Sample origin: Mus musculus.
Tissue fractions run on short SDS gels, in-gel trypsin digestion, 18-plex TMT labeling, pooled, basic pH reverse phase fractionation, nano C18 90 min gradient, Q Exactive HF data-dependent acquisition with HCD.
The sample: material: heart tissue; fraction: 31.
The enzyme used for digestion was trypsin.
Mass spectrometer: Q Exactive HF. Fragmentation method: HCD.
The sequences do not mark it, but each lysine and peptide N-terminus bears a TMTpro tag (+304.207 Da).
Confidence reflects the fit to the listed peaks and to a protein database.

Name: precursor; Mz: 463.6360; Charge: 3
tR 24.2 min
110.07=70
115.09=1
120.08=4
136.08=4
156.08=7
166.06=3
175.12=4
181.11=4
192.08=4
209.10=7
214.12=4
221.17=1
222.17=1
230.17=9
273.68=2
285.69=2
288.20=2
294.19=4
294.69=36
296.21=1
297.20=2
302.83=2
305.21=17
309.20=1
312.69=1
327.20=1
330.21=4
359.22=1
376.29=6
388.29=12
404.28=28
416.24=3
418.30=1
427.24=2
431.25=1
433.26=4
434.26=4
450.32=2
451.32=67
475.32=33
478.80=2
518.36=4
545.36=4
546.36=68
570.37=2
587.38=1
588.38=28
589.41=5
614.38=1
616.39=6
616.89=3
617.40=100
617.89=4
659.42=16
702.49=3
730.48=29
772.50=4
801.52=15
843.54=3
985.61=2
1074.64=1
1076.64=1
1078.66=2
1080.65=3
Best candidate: QIAIAHK
Match confidence: likely, 70%
Neutral mass: 1387.886 Da
Peak labels:
110.07=70 Imm-H
115.09=1 unassigned
120.08=4 unassigned
136.08=4 unassigned
156.08=7 unassigned
166.06=3 unassigned
175.12=4 unassigned
181.11=4 internal-AH-CO
192.08=4 unassigned
209.10=7 internal-AH
214.12=4 unassigned
221.17=1 unassigned
222.17=1 unassigned
230.17=9 unassigned
273.68=2 unassigned
285.69=2 unassigned
288.20=2 unassigned
294.19=4 unassigned
294.69=36 y2²⁺
296.21=1 unassigned
297.20=2 unassigned
302.83=2 unassigned
305.21=17 intact tag
309.20=1 unassigned
312.69=1 unassigned
327.20=1 unassigned
330.21=4 y3²⁺
359.22=1 unassigned
376.29=6 unassigned
388.29=12 unassigned
404.28=28 unassigned
416.24=3 unassigned
418.30=1 unassigned
427.24=2 unassigned
431.25=1 unassigned
433.26=4 unassigned
434.26=4 unassigned
450.32=2 unassigned
451.32=67 y1
475.32=33 unassigned
478.80=2 unassigned
518.36=4 a2
545.36=4 unassigned
546.36=68 b2
570.37=2 y2-H2O
587.38=1 unassigned
588.38=28 y2
589.41=5 a3
614.38=1 unassigned
616.39=6 unassigned
616.89=3 unassigned
617.40=100 b3
617.89=4 unassigned
659.42=16 y3
702.49=3 a4
730.48=29 b4
772.50=4 y4
801.52=15 b5
843.54=3 y5
985.61=2 unassigned
1074.64=1 unassigned
1076.64=1 unassigned
1078.66=2 unassigned
1080.65=3 unassigned